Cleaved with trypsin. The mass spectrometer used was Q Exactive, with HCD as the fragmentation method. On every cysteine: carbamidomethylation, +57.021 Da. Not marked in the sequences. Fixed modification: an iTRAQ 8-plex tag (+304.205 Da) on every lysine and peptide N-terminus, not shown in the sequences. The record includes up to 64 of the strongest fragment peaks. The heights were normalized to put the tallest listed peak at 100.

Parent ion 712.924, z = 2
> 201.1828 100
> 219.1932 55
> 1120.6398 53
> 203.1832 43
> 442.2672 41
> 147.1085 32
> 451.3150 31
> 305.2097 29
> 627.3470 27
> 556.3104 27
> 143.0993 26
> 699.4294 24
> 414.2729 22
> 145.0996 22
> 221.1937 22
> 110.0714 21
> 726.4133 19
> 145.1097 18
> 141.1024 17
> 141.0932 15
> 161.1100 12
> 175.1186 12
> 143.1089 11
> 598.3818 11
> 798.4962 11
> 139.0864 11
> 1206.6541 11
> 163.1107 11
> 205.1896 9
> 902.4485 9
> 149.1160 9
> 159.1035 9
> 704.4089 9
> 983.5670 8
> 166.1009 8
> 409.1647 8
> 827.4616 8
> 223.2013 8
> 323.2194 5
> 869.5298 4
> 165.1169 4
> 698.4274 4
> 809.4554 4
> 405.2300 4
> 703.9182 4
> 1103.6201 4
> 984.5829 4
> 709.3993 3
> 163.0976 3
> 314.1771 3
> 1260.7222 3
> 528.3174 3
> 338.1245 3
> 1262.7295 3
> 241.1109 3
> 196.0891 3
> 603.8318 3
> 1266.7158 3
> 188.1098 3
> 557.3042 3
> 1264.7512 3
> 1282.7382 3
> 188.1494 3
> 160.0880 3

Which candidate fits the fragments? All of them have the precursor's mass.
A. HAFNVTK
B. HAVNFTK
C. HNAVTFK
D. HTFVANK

(C)
b and y ions matched in the spectrum: 3 for A, 5 for B, 11 for C and 3 for D.

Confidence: very high, 99%
Matched peaks: y1 +K at 451.3150 | y2 +F at 598.3818 | y3 +T at 699.4294 | y4 +V at 798.4962 | y5 +A at 869.5298 | y6 +N at 983.5670 | b1 +H at 442.2672 | b2 +N at 556.3104 | b3 +A at 627.3470 | b4 +V at 726.4133 | b5 +T at 827.4616 | b5-H2O at 809.4554 | b5-H2O++ at 405.2300 | a1 at 414.2729 | a2 at 528.3174 | parent-H2O++ at 703.9182 | parent-NH3++ at 704.4089 | Imm-H at 110.0714 | whole tag at 305.2097